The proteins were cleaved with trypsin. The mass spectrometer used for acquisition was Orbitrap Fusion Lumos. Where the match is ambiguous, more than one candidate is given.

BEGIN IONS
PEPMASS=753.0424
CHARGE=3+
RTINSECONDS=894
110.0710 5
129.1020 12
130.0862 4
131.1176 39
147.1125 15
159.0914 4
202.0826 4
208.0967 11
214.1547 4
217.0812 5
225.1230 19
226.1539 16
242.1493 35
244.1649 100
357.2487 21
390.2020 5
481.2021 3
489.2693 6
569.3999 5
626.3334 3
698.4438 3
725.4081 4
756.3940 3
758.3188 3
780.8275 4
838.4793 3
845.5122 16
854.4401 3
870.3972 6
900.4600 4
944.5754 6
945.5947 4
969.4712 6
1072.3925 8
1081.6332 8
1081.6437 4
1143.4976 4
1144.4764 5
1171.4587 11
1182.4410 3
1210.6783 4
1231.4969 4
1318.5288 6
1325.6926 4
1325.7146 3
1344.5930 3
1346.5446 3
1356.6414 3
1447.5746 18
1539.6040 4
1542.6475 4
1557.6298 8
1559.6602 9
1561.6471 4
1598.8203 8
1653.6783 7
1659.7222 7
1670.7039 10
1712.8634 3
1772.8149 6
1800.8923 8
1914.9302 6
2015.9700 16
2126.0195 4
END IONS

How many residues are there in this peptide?
It has 19 residues.

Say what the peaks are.
147.1125 (y1 +K), 244.1649 (y2 +P), 357.2487 (y3 +L), 569.3999 (y5 +LV), 698.4438 (y6 +E), 845.5122 (y7 +F), 944.5754 (y8 +V), 1081.6437 (y9 +H), 1210.6783 (y10 +E), 1325.7146 (y11 +D), 756.3940 (y12++ +W), 1598.8203 (y13 +S), 1712.8634 (y14 +N), 900.4600 (y15++ +S), 1914.9302 (y16 +D), 2015.9700 (y17 +T), 242.1493 (b2 +LQ), 1559.6602 (b13), 129.1020 (y1-H2O), 130.0862 (y1-NH3), 226.1539 (y2-H2O), 2126.0195 (y18-H2O), 225.1230 (b2-NH3), 1542.6475 (b13-NH3), 1670.7039 (b14-H2O), 214.1547 (a2), 202.0826 (internal SN), 217.0812 (internal TD), 390.2020 (internal FEL), 481.2021 (internal DEHV), 489.2693 (internal VFEL), 110.0710 (Imm-H), 159.0914 (Imm-W)

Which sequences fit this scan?
* LQTDSNSWDEHVFELVLPK - 99%